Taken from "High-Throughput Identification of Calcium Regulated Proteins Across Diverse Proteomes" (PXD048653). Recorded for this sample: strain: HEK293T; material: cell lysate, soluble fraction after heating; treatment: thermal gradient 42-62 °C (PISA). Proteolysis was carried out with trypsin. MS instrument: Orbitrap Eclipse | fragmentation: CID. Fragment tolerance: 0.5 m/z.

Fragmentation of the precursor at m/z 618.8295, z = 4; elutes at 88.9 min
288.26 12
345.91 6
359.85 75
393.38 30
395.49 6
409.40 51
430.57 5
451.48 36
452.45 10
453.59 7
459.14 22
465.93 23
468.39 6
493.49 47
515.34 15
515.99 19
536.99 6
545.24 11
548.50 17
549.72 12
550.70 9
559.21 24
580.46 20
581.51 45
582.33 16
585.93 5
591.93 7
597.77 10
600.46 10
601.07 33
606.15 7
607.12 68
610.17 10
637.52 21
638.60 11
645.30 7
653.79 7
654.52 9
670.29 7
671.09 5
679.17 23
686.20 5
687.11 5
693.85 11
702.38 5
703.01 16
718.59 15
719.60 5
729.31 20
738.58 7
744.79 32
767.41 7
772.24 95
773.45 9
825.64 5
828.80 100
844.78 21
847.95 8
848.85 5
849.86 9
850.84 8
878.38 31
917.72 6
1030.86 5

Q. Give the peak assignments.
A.
288.26 → y_2
393.38 → y_6^2+
493.49 → y_8^2+
679.17 → y_11^2+
772.24 → y_12^2+
828.80 → y_13^2+
878.38 → y_14^2+
468.39 → b_1
581.51 → b_2
718.59 → b_3
359.85 → b_3^2+
409.40 → b_4^2+
465.93 → b_5^2+
559.21 → b_6^2+
744.79 → b_9^2+
844.78 → b_11^2+
729.31 → b_15^3+
767.41 → y_6-H2O
515.34 → y_4-NH3 or y_12^3+
582.33 → b_2 13C
719.60 → b_3 13C

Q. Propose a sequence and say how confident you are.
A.
  [TMTpro]-YLHVLWQQDAEPRDELR (99%)